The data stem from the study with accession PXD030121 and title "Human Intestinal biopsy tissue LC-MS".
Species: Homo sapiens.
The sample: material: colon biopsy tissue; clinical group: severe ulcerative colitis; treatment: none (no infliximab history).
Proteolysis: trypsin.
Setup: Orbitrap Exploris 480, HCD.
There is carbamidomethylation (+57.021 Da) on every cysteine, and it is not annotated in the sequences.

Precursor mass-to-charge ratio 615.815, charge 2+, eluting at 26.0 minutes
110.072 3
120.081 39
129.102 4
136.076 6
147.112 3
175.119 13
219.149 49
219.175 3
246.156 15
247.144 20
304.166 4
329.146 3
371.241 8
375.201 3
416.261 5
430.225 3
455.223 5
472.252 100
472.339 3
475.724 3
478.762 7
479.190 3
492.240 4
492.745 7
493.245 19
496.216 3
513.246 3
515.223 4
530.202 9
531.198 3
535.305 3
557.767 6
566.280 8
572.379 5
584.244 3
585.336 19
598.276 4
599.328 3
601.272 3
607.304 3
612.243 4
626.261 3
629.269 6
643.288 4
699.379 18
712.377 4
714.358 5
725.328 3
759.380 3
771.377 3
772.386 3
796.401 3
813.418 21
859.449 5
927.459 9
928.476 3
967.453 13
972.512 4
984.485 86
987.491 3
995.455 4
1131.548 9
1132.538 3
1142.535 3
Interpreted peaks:
  120.081 imm(F)
  175.119 y1
  219.149 a2
  246.156 y2
  247.144 b2
  304.166 b3
  375.201 y3
  455.223 y4-NH3
  472.252 y4
  492.745 y9 2+
  515.223 b5-NH3
  557.767 y10-NH3 2+
  566.280 y10 2+
  585.336 y5
  607.304 prec-NH3 2+
  629.269 b6-NH3
  699.379 y6
  759.380 b7
  796.401 y7-NH3
  813.418 y7
  927.459 y8
  967.453 b9-H2O
  984.485 y9
  1131.548 y10
Best candidate: VFGNNNIPEAR
Confidence in the match: very strong
Elemental formula: C53H83N17O17 | Matched intensity: 73% | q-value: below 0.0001 | Precursor neutral mass: 1229.615 Da